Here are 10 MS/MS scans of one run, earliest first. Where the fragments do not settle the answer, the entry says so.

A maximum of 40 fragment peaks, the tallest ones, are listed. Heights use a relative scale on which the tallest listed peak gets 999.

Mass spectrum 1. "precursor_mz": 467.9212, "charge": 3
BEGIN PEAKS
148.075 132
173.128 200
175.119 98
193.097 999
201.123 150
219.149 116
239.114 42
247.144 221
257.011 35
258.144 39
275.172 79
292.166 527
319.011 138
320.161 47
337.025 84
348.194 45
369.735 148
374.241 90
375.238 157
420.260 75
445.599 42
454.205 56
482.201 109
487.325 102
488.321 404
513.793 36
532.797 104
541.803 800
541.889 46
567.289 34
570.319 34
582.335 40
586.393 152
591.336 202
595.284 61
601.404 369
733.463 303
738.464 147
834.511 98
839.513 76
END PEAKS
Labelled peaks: internal IS-CO at 173.13; y1 at 175.12; a1 at 193.10; internal IS at 201.12; internal TH at 239.11; a2 at 292.17; b2 at 320.16; y6++ at 369.74; y3 at 375.24; y7++ at 420.26; y4 at 488.32; y10-H2O++ at 532.80; y10++ at 541.80; y11-H2O++ at 582.34; y11++ at 591.34; y5 at 601.40; y6 at 738.46; y7 at 839.51
Hits: {"[+57.0215]-YVGGETHIISIR": "75%"}

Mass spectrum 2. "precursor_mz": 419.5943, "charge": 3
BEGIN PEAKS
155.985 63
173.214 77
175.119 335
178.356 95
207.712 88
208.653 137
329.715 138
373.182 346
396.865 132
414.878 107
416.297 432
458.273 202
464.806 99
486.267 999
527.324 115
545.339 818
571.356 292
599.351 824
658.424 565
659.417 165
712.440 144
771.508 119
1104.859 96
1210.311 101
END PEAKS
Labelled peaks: y1 at 175.12; y6++ at 329.72; y5-H2O at 527.32; y5 at 545.34; a6 at 571.36; b6 at 599.35; y6 at 658.42; b7 at 712.44
Hits: {"VKSNAVLAVSLR": "80%"}

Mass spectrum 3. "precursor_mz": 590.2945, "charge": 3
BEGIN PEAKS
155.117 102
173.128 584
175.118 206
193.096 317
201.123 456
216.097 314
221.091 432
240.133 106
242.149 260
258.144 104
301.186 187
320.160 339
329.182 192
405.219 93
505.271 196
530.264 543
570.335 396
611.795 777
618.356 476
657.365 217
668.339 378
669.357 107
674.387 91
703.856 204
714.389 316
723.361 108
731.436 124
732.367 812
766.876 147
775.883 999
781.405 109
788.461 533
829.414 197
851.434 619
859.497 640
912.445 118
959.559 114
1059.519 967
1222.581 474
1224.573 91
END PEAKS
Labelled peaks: y1 at 175.12; b3-H2O at 240.13; b3 at 258.14; y5 at 570.34; y6 at 657.37; y7 at 714.39; y8 at 829.41
Hits: {"GLSGALYFMDGSPQAVR": "90%"}
Matched intensity: 11%

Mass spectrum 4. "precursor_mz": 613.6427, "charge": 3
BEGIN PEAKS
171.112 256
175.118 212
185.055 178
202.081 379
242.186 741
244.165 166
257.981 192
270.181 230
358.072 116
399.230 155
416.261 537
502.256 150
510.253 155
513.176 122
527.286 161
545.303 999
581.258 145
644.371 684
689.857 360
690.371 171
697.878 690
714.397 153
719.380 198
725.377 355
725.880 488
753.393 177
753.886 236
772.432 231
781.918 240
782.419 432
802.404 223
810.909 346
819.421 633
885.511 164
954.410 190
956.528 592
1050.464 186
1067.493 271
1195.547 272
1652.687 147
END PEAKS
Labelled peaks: internal LG at 171.11; y1 at 175.12; b2-NH3 at 185.06; b2 at 202.08; y4-NH3 at 399.23; y4 at 416.26; y5-H2O at 527.29; y5 at 545.30; y6 at 644.37; y12++ at 697.88; y13-H2O++ at 753.39; y13-NH3++ at 753.89; y7 at 772.43; y14-NH3++ at 810.91; y14++ at 819.42; y8 at 885.51; b8 at 954.41; b9-NH3 at 1050.46; b9 at 1067.49; b10 at 1195.55
Hits: {"SNNEPH[+57.0215]AFLQVEALGR": "70%"}

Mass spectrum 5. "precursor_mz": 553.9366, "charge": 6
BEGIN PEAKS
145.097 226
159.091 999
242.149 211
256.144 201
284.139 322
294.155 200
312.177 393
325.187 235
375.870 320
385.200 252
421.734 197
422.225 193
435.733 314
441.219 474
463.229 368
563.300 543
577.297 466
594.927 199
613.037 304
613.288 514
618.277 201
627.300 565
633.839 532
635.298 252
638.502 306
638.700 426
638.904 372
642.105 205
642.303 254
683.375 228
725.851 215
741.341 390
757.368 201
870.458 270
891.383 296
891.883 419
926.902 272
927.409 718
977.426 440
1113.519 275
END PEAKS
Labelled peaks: imm W at 159.09; b2 at 242.15; internal PW-CO at 256.14; internal PW at 284.14; internal VH[+57.0215] at 294.16; y2 at 312.18; b9+++ at 385.20; b7++ at 435.73; y3 at 441.22; b9++ at 577.30; y4 at 627.30; b10++ at 633.84; b11++ at 683.38; y5 at 741.34; b7 at 870.46; y14++ at 891.38; y14++ iso1 at 891.88; y15++ at 926.90; y16++ at 977.43; y8 at 1113.52
Hits: {"IQVH[+57.0215]PTHPWLVTADDSDHVSVWNWEHR": "35%", "IQVHPTH[+57.0215]PWLVTADDSDHVSVWNWEHR": "35%"}
These differ only in where the modification sits.

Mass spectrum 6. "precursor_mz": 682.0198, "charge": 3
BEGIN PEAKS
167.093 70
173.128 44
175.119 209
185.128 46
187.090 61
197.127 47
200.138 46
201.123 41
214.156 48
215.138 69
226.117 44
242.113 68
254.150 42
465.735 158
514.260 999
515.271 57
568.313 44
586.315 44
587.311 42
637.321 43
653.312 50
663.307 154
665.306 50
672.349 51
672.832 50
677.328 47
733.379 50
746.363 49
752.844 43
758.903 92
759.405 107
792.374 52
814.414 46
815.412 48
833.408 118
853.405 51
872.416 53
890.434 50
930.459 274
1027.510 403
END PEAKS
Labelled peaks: y1 at 175.12; internal AI at 185.13; internal IT-H2O at 197.13; internal IT at 215.14; b3-H2O at 242.11; y9++ at 465.74; y10++ at 514.26; b7-H2O at 568.31; b7 at 586.32; y6 at 663.31; b8 at 733.38; y8 at 833.41; y9 at 930.46; y10 at 1027.51
Hits: {"TSAIAAAFGGGLPPGITGTNDR": "90%"}
Matched intensity: 66%

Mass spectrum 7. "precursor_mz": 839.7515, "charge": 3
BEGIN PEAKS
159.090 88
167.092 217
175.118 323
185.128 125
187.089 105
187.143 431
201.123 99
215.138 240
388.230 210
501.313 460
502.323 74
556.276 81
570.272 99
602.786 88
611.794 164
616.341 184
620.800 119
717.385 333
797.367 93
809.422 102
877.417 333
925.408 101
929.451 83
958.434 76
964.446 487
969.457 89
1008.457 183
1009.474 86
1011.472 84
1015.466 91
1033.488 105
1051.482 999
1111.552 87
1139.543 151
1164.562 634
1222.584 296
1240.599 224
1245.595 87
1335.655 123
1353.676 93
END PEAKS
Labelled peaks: imm W at 159.09; y1 at 175.12; a2 at 187.14; internal LS at 201.12; b2 at 215.14; y4 at 388.23; y5 at 501.31; b9++ at 570.27; b10-H2O++ at 611.79; y6 at 616.34; b10++ at 620.80; y7 at 717.39; b6 at 809.42; y8 at 877.42; y9 at 964.45; b8 at 1011.47; y10 at 1051.48; a9 at 1111.55; b9 at 1139.54; y11 at 1164.56; b10-H2O at 1222.58; b10 at 1240.60; b11-H2O at 1335.66; b11 at 1353.68
Hits: {"TLTWLH[+57.0215]SDQTILSSC[+57.0215]TDIGGVR": "70%"}

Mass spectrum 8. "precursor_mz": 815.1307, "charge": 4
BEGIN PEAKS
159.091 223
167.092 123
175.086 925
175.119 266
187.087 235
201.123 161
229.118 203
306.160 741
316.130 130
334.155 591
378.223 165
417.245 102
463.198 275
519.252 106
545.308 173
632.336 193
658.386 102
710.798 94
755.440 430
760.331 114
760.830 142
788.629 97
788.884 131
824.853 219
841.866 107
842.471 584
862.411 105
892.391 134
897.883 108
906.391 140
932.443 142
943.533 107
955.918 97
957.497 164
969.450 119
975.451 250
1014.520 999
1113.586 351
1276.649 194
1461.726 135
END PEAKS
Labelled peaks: imm W at 159.09; y1 at 175.12; internal EV-CO at 201.12; internal EV at 229.12; a2 at 306.16; internal WE at 316.13; b2 at 334.16; y6++ at 378.22; y3 at 417.25; b3 at 463.20; y4 at 545.31; y5 at 658.39; y6 at 755.44; y7 at 842.47; y24+++ at 932.44; y8 at 957.50; y25+++ at 975.45; y9 at 1014.52; y10 at 1113.59; y11 at 1276.65; y13 at 1461.73
Hits: {"FWEVIC[+57.0215]DEH[+57.0215]GIDHTGQYVGDSPLQLER": "30%", "FWEVIC[+57.0215]DEHGIDH[+57.0215]TGQYVGDSPLQLER": "30%", "FWEVIC[+57.0215]DE[+57.0215]HGIDHTGQYVGDSPLQLER": "5%"}
These differ only in where the modification sits.

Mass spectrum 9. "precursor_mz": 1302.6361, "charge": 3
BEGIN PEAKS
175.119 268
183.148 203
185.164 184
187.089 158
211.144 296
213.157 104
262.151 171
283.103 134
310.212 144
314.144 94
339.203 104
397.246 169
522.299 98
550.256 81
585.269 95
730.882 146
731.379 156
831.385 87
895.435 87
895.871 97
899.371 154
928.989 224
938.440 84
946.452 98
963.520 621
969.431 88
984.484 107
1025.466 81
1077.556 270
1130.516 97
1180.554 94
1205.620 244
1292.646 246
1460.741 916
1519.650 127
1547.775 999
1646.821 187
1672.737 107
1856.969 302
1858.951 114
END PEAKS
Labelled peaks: y1 at 175.12; internal PL-CO at 183.15; a2 at 185.16; internal PL at 211.14; b2 at 213.16; internal PLV at 310.21; internal LQP at 339.20; y4 at 522.30; y15++ at 730.88; y15++ iso1 at 731.38; b17-NH3++ at 895.87; y19++ at 928.99; y9 at 963.52; y10 at 1077.56; y12 at 1205.62; y13 at 1292.65; y15 at 1460.74; b14 at 1519.65; y16 at 1547.78; y17 at 1646.82; y19 at 1856.97
Hits: {"VIGEDAYSTEHETSSNSLQPLVSPASGANPGSSLSFLR selected as M+1": "85%"}
Matched intensity: 74%

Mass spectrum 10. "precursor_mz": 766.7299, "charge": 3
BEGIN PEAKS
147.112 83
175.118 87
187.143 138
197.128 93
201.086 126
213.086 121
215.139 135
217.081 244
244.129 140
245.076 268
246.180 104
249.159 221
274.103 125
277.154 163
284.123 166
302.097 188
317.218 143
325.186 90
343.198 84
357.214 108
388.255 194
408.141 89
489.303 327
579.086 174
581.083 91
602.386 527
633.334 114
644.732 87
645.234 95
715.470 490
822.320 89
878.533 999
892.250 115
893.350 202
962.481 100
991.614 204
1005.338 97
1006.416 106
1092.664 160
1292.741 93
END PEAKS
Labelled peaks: y1 at 147.11; internal TI-CO at 187.14; internal TI-H2O at 197.13; internal AE at 201.09; internal TI at 215.14; a2 at 217.08; internal TAA at 244.13; b2 at 245.08; y2 at 246.18; internal IY-CO at 249.16; internal DE[+57.0215]-CO at 274.10; internal IY at 277.15; internal DE[+57.0215] at 302.10; y3 at 317.22; internal TAAV at 343.20; internal ITAA at 357.21; y4 at 388.26; b3 at 408.14; y5 at 489.30; y6 at 602.39; y7 at 715.47; b6 at 822.32; y8 at 878.53; b7 at 893.35; y9 at 991.61; y10 at 1092.66; y12 at 1292.74
Hits: {"DEYDE[+57.0215]LALAETIYIITAAVK": "35%", "DEYD[+57.0215]ELALAETIYIITAAVK": "20%", "[+57.0215]-DEYDELALAETIYIITAAVK": "15%"}
These differ only in where the modification sits.

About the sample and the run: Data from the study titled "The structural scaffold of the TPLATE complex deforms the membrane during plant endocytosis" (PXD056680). Organism: Arabidopsis thaliana. Digestion enzyme: trypsin.